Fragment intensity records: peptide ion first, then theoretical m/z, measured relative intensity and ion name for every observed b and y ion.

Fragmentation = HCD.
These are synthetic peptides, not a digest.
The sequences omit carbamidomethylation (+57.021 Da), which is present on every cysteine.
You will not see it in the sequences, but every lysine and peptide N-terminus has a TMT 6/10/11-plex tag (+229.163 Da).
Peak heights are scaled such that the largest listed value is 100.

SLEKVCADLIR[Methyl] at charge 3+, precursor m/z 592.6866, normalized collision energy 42
• 189.13=71% [y(1)]
• 302.22=4% [y(2)]
• 317.20=16% [b(1)]
• 415.30=52% [y(3)]
• 430.29=8% [b(2)]
• 458.80=17% [b(4)^2]
• 508.33=11% [b(5)^2]
• 530.33=4% [y(4)]
• 559.33=13% [b(3)]
• 588.35=9% [b(6)^2]
• 601.37=6% [y(5)]
• 609.37=6% [y(8)^2]
• 623.87=6% [b(7)^2]
• 673.89=4% [y(9)^2]
• 681.38=100% [b(8)^2]
• 730.43=5% [y(10)^2]
• 737.92=11% [b(9)^2]
• 761.40=7% [y(6)]
• 794.46=3% [b(10)^2]
• 860.47=7% [y(7)]

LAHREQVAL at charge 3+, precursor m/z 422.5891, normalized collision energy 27
• 132.10=48% [y(1)]
• 203.14=24% [y(2)]
• 276.18=1% [b(3)^2]
• 343.25=3% [b(1)]
• 354.23=4% [b(4)^2]
• 414.29=3% [b(2)]
• 418.75=9% [b(5)^2]
• 482.78=100% [b(6)^2]
• 532.31=84% [b(7)^2]
• 567.83=59% [b(8)^2]

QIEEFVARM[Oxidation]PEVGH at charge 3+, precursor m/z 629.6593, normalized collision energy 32
• 120.08=8% [immonium F]
• 156.08=100% [y(1)]
• 213.10=53% [y(2)]
• 312.17=15% [y(3)]
• 358.23=8% [b(1)]
• 471.31=8% [b(2)]
• 538.26=8% [y(5)]
• 579.79=3% [y(10)^2]
• 600.36=10% [b(3)]
• 601.84=15% [b(8)^2]
• 644.31=2% [y(11)^2]
• 675.36=10% [b(9)^2]
• 729.40=23% [b(4)]
• 765.37=2% [y(13)^2]
• 788.41=33% [b(11)^2]
• 837.94=23% [b(12)^2]
• 866.45=55% [b(13)^2]
• 876.47=13% [b(5)]
• 912.44=3% [y(8)]
• 975.53=3% [b(6)]
• 1046.57=2% [b(7)]

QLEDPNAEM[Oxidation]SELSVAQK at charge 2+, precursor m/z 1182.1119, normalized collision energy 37
• 358.23=53% [b(1)]
• 376.28=26% [y(1)]
• 471.31=21% [b(2)]
• 504.33=19% [y(2)]
• 575.37=31% [y(3)]
• 600.36=26% [b(3)]
• 674.44=11% [y(4)]
• 715.38=100% [b(4)]
• 761.47=15% [y(5)]
• 812.44=2% [b(5)]
• 874.56=8% [y(6)]
• 926.48=10% [b(6)]
• 997.52=9% [b(7)]
• 1003.60=7% [y(7)]
• 1090.63=7% [y(8)]
• 1126.56=10% [b(8)]